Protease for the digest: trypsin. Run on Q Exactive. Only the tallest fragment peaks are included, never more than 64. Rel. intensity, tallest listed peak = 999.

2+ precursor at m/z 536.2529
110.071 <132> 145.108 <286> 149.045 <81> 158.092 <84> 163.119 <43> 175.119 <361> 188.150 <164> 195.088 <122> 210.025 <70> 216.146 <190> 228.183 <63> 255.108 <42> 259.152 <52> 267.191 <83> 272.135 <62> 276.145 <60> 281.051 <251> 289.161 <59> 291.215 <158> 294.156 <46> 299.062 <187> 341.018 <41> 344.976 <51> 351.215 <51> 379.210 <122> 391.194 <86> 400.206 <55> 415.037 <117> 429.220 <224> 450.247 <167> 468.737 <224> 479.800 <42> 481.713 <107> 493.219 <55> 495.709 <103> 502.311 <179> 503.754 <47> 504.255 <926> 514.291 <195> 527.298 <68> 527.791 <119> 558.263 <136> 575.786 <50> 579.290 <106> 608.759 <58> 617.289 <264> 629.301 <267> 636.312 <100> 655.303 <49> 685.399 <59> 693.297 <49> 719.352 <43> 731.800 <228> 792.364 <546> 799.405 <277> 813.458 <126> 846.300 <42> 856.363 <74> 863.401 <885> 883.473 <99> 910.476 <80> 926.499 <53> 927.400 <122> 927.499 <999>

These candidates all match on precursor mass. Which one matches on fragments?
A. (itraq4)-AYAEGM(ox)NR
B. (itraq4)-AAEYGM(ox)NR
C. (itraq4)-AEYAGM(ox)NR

Choose A, (itraq4)-AYAEGM(ox)NR. Matches (b and y ions) = 10 for A, 7 for B and 7 for C.

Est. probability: 99%
Fragment ions:
504.255	p-CH4SO++
792.364	y7-CH4SO+
175.119	y1+
145.108	intact tag
629.301	y6-CH4SO+
429.220	y4-CH4SO+
216.146	b1+
450.247	b3+
188.150	a1+
558.263	y5-CH4SO+
379.210	b2+
579.290	b4+
636.312	b5+
158.092	y1-NH3+
856.363	y7+
272.135	y2-NH3+
289.161	y2+
493.219	y4+
351.215	a2+
693.297	y6+
719.352	b6-CH4SO+